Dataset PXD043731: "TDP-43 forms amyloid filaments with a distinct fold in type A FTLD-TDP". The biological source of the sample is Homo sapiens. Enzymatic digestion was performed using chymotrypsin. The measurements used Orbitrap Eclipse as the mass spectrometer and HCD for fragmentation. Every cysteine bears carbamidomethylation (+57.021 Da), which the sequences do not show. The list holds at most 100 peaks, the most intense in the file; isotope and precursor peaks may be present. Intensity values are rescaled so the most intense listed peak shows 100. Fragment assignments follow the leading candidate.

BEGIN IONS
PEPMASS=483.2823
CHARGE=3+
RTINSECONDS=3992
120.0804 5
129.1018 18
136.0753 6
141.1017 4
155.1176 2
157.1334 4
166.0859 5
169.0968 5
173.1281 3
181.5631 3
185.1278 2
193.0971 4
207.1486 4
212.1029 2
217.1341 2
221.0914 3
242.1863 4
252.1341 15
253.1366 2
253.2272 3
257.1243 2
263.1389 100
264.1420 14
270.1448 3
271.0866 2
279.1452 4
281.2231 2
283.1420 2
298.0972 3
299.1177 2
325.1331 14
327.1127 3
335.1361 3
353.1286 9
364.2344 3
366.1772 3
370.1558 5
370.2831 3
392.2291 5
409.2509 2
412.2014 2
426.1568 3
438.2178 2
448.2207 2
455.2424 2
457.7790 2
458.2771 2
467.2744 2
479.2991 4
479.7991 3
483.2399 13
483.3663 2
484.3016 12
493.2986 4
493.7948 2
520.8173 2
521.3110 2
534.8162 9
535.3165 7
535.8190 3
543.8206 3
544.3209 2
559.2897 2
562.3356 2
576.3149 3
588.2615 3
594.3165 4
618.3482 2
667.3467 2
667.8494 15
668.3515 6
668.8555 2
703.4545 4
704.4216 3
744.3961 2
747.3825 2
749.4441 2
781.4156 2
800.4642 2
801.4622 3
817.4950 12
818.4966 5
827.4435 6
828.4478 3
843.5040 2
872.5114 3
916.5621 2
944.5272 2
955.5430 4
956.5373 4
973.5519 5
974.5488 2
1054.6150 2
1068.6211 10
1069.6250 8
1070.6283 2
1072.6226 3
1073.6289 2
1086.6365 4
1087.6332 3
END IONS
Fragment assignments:
| m/z | ion |
|---|---|
| 166.0859 | y1 +F |
| 263.1389 | y2 +P |
| 242.1863 | b2 +IK |
| 370.2831 | b3 +K |
| 703.4545 | b6 +IGY |
| 817.4950 | b7 +N |
| 409.2509 | b7 2+ |
| 457.7790 | b8 2+ +P |
| 493.2986 | b9 2+ +A |
| 1086.6365 | b10 +T |
| 543.8206 | b10 2+ |
| 800.4642 | b7-NH3 |
| 1068.6211 | b10-H2O |
| 534.8162 | b10-H2O 2+ |
| 252.1341 | PAT-H2O internal |
| 270.1448 | PAT internal |
| 283.1420 | NPA internal |
| 335.1361 | GYN internal |
| 448.2207 | IGYN internal |
| 120.0804 | immonium F |
| 136.0753 | immonium Y |
| 253.1366 | PAT-H2O internal isotope |
| 264.1420 | y2 isotope |
| 458.2771 | b8 2+ isotope |
| 535.3165 | b10-H2O 2+ isotope |
| 535.8190 | b10-H2O 2+ 2nd isotope |
| 544.3209 | b10 2+ isotope |
| 818.4966 | b7 isotope |
| 1069.6250 | b10-H2O isotope |
| 1070.6283 | b10-H2O 2nd isotope |
| 1087.6332 | b10 isotope |
Ranked matches:
* IKKIGYNPATVPF - high
Elemental formula: C70H110N16O17
Matched intensity: 49%
Cleavages seen: 9 of 12
From protein: Elongation factor 1-alpha 2 (EEF1A2, Q05639)
Location: 178-190
Species: Homo sapiens